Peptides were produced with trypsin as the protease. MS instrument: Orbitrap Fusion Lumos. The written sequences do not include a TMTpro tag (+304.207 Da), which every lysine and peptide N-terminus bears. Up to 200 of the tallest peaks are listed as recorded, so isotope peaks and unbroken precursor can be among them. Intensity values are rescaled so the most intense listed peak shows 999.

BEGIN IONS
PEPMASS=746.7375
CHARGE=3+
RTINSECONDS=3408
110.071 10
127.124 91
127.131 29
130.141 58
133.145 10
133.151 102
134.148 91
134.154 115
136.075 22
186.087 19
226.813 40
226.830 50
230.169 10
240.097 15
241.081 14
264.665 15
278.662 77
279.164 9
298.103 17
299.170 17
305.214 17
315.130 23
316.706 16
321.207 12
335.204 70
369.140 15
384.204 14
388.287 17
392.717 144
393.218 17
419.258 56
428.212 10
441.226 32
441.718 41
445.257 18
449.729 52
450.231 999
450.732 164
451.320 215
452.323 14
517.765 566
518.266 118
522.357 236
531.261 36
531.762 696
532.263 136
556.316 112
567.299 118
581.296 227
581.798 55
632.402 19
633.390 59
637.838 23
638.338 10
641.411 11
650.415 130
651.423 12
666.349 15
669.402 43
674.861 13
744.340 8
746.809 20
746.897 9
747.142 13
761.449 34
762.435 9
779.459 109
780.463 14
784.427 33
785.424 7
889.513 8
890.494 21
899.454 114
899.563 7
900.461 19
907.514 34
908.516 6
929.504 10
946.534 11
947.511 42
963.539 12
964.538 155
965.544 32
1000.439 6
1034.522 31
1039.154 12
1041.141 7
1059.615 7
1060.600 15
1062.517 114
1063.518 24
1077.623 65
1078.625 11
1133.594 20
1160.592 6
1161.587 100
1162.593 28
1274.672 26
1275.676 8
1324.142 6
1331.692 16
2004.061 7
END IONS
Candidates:
#1 NHLDDYVIGQEQAK (confidence 99%)
Modified residues: only the fixed ones
Calculated monoisotopic mass: 2237.1937 Da
Precursor error: -1.4 ppm
Explained intensity: 81%
Cleavages seen: 13 of 13
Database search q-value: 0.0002
Precursor neutral mass: 2237.191 Da
Identified fragments: 450.231 = b5 2+; 531.762 = b6 2+; 522.357 = y2; 581.296 = b7 2+; 451.320 = y1; 450.732 = b5 2+ isotope; 964.538 = y6; 392.717 = b4 2+; 532.263 = b6 2+ isotope; 650.415 = y3; 134.154 = reporter; 899.454 = b5; 1062.517 = b6; 556.316 = b2; 779.459 = y4; 133.151 = reporter; 1161.587 = b7; 134.148 = reporter; 127.124 = reporter; 278.662 = b2 2+; 335.204 = b3 2+; 1077.623 = y7; 633.390 = y3-NH3; 130.141 = reporter; 419.258 = b1; 581.798 = b7 2+ isotope; 669.402 = b3; 947.511 = y6-NH3; 441.718 = b5-NH3 2+; 907.514 = y5; 761.449 = y4-H2O; 784.427 = b4; 965.544 = y6 isotope; 441.226 = b5-H2O 2+; 1034.522 = a6; 127.131 = reporter; 1162.593 = b7 isotope; 1274.672 = b8; 1063.518 = b6 isotope; 315.130 = int GQE; 637.838 = b8 2+; 136.075 = imm. Y; 890.494 = y5-NH3; 1133.594 = a7; 632.402 = y3-H2O; 186.087 = int GQ; 900.461 = b5 isotope; 445.257 = y5-H2O 2+; 393.218 = b4 2+ isotope; 305.214 = tag ion; 299.170 = int IGQ; 1331.692 = b9; 666.349 = b9 2+; 1060.600 = y7-NH3; 780.463 = y4 isotope; 452.323 = y1 isotope; 384.204 = b4-NH3 2+; 651.423 = y3 isotope; 1078.625 = y7 isotope; 946.534 = y6-H2O; 641.411 = a3; 428.212 = int IGQE; 110.071 = imm. H; 638.338 = b8 2+ isotope; 133.145 = reporter; 279.164 = b2 2+ isotope; 762.435 = y4-NH3; 889.513 = y5-H2O; 1275.676 = b8 isotope; 785.424 = b4 isotope; 1059.615 = y7-H2O; 908.516 = y5 isotope